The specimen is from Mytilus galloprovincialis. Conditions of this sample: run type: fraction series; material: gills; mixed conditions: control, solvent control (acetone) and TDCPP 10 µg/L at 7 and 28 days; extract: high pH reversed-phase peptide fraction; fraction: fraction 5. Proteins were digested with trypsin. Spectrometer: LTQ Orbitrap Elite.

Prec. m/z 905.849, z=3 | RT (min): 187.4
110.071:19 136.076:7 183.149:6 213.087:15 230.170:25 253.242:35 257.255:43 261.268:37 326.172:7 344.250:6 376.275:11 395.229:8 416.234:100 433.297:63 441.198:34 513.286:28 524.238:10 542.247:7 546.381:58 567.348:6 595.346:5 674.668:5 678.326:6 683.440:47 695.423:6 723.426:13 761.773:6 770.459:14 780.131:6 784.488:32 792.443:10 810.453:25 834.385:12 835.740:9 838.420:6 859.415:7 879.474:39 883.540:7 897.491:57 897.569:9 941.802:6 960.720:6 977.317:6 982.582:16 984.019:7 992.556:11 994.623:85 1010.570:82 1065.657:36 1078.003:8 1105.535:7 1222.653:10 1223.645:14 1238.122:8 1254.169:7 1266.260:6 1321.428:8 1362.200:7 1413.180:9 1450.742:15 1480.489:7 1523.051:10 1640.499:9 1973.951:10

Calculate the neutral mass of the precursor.
(m/z − 1.00728) × 3 = 2714.525 Da.

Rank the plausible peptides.
(tmt)-ADPPLSSLPDLDTVAPLTHLGK(tmt)
Certainty: 99%

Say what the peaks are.
110.071: Imm-H
213.087: int(DP)
230.170: whole tag
326.172: int(LPD)
376.275: y1
395.229: int(PPLS)
416.234: b2
433.297: y2
441.198: int(PDLD)
513.286: b3
542.247: int(PDLDT)
546.381: y3
595.346: int(PPLSSL)
683.440: y4
695.423: a5
723.426: b5
784.488: y5
792.443: b6-H2O
810.453: b6
879.474: b7-H2O
897.491: b7
897.569: y6
982.582: a8
992.556: b8-H2O
994.623: y7
1010.570: b8
1065.657: y8
1222.653: b10

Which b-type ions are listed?
b2, b3, b5, b6, b7, b8 and b10.

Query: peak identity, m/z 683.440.
The ion at m/z 683.440 is y4, corresponding to the last 4 residues (HLGK), charge 1+.

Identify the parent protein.
Leucine-rich repeat-containing protein 16 (MGAL_10B003826, A0A8B6BI20), residues 1081 to 1102.

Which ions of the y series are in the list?
y1, y2, y3, y4, y5, y6, y7 and y8.